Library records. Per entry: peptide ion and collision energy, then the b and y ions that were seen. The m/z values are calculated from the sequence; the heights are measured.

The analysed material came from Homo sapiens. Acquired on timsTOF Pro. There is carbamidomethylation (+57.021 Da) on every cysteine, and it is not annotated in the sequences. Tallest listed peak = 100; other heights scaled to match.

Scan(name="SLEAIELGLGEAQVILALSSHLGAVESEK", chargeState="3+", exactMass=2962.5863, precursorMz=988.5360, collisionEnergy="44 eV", mz=[401.203, 514.287, 643.330, 756.414, 813.435, 969.500, 991.034, 1019.544, 1104.597, 1225.661, 1327.685], intensity=[54, 77, 44, 45, 81, 32, 86, 100, 68, 19, 37], assignment=["b4", "b5", "b6", "b7", "b8", "y9", "y19++", "y20++", "y22++", "y24++", "y13"])

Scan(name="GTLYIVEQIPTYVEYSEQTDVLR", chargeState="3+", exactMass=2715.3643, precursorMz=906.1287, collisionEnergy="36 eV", mz=[272.160, 288.203, 387.271, 430.727, 435.224, 474.243, 502.298, 548.308, 555.775, 603.346, 620.296, 647.376, 669.830, 731.405, 776.419, 850.412, 860.447, 904.477, 947.479, 970.984, 1017.562, 1035.505, 1085.039, 1110.543, 1141.581, 1215.662, 1239.585, 1338.654, 1378.725, 1477.794, 1501.717, 1699.817], intensity=[64, 33, 30, 27, 27, 30, 70, 28, 33, 29, 33, 18, 34, 27, 29, 27, 8, 44, 100, 14, 16, 39, 32, 43, 25, 12, 22, 26, 7, 34, 10, 26], assignment=["b3", "y2", "y3", "y7++", "b4", "y8++", "y4", "b5", "y9++", "y5", "y10++", "b6", "y11++", "y6", "b7", "y14++", "y7", "b8", "y8", "y16++", "b9", "y17++", "y18++", "y9", "y19++", "b11", "y10", "y11", "b12", "b13", "y12", "y14"])

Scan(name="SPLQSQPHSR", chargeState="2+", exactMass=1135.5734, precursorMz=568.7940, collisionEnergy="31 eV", mz=[298.176, 426.235, 496.263, 624.321, 641.325, 711.353, 839.412, 952.496, 962.469], intensity=[71, 86, 64, 78, 84, 58, 100, 54, 78], assignment=["b3", "b4", "y4", "y5", "b6", "y6", "y7", "y8", "b9"])

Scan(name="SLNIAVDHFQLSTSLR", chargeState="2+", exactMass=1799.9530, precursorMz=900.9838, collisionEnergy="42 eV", mz=[315.166, 375.235, 428.250, 499.287, 563.315, 598.356, 676.399, 804.457, 850.442, 951.526, 997.510, 1088.585, 1125.569, 1203.612, 1238.653, 1302.680, 1325.685], intensity=[38, 72, 100, 39, 46, 25, 39, 29, 61, 29, 39, 48, 23, 18, 27, 36, 14], assignment=["b3", "y3", "b4", "b5", "y5", "b6", "y6", "y7", "b8", "y8", "b9", "y9", "b10", "y10", "b11", "y11", "b12"])

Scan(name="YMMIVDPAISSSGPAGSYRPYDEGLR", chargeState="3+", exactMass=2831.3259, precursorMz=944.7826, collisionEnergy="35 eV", mz=[295.111, 426.152, 474.267, 539.236, 638.304, 740.863, 753.331, 812.889, 849.410, 850.384, 856.405, 899.921, 921.421, 956.463, 992.469, 1005.511, 1034.505, 1040.508, 1040.995, 1098.022, 1122.527, 1147.556, 1204.098, 1208.569, 1269.618], intensity=[53, 85, 46, 54, 60, 57, 52, 38, 16, 41, 44, 44, 84, 50, 75, 78, 41, 100, 53, 65, 61, 68, 42, 23, 34], assignment=["b2", "b3", "y4", "b4", "b5", "y13++", "b6", "y15++", "y7", "b7", "y16++", "y17++", "b8", "y18++", "b19++", "y8", "b9", "y20++", "b20++", "y21++", "b21++", "y22++", "y23++", "b11", "y24++"])

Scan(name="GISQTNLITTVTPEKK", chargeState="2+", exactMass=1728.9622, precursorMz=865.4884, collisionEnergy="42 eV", mz=[487.251, 501.303, 602.351, 714.378, 802.467, 827.462, 903.515, 928.510, 1016.599, 1129.683, 1243.726, 1344.773, 1455.769], intensity=[38, 100, 49, 46, 31, 57, 40, 36, 24, 29, 25, 30, 31], assignment=["b5", "y4", "y5", "b7", "y7", "b8", "y8", "b9", "y9", "y10", "y11", "y12", "b14"])

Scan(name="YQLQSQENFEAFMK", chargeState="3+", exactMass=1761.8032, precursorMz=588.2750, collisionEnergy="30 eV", mz=[278.153, 292.129, 405.213, 425.222, 443.710, 496.259, 533.272, 625.301, 736.348, 772.370, 886.413, 1015.455, 1138.516, 1143.514], intensity=[55, 100, 61, 47, 95, 43, 57, 28, 47, 85, 32, 92, 50, 25], assignment=["y2", "b2", "b3", "y3", "y7++", "y4", "b4", "y5", "y12++", "y6", "y7", "y8", "b9", "y9"])

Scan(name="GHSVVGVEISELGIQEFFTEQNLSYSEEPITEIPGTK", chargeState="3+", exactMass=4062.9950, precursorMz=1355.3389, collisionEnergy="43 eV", mz=[402.235, 745.409, 955.546, 1080.036, 1144.066, 1382.677, 1463.726], intensity=[94, 28, 91, 100, 92, 88, 43], assignment=["y4", "y7", "y9", "b20++", "b21++", "b25++", "y13"])

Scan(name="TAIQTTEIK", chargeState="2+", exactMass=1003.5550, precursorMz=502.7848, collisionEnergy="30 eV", mz=[260.197, 490.287, 591.335, 719.393, 745.373, 832.477, 903.515], intensity=[52, 61, 100, 46, 52, 22, 28], assignment=["y2", "y4", "y5", "y6", "b7", "y7", "y8"])